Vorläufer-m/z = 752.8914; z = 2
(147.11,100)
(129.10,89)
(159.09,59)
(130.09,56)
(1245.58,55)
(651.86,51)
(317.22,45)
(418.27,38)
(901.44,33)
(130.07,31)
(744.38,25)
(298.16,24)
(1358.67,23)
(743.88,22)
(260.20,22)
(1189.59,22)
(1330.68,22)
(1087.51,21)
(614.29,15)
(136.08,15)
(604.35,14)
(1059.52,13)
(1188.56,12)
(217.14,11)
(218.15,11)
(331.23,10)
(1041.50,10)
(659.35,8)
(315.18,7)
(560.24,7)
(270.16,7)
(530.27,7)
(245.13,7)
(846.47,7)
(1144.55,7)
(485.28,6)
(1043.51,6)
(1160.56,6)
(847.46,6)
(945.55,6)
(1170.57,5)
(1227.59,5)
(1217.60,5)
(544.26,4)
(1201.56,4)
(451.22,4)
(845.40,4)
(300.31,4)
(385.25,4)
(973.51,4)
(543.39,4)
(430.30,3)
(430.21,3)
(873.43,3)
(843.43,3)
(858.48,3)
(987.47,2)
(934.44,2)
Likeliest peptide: SDNSRVELWTGIK
Confidence: confident
PTMs: none | Formula: C65H105N19O22 | Calculated mass: 1503.7682 Da | Mass error: +0.1 ppm | Intensity explained: 74% | Backbone bonds with an ion: 8 of 12 | Protein: Selenoprotein H (Selenoh, Q3UQA7) | Location: 80-92 | Organism: Mus musculus | Stretches of unproven order: S1-D2, N3-R5, E7-L8
Annotation: 147.11 y1, 129.10 y1-H2O, 159.09 imm W, 130.09 y1-NH3, 1245.58 b11, 651.86 y11^2+, 317.22 y3, 418.27 y4, 901.44 b8, 744.38 parent-NH3^2+, 1358.67 b12, 743.88 parent-H2O^2+, 260.20 y2, 1330.68 a12, 1087.51 b9, 614.29 b11-H2O^2+, 604.35 y5, 1059.52 a9, 1188.56 b10, 560.24 b5, 846.47 y7, 1217.60 a11, 544.26 b9^2+, 451.22 b8^2+

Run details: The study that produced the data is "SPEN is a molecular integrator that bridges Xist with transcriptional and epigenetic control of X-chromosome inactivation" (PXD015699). Species of origin: Mus musculus. Recorded for this sample: material: nuclear extract; extract: GFP-trap immunoprecipitate. Proteins were digested with trypsin. Instrument: Q Exactive HF-X, HCD.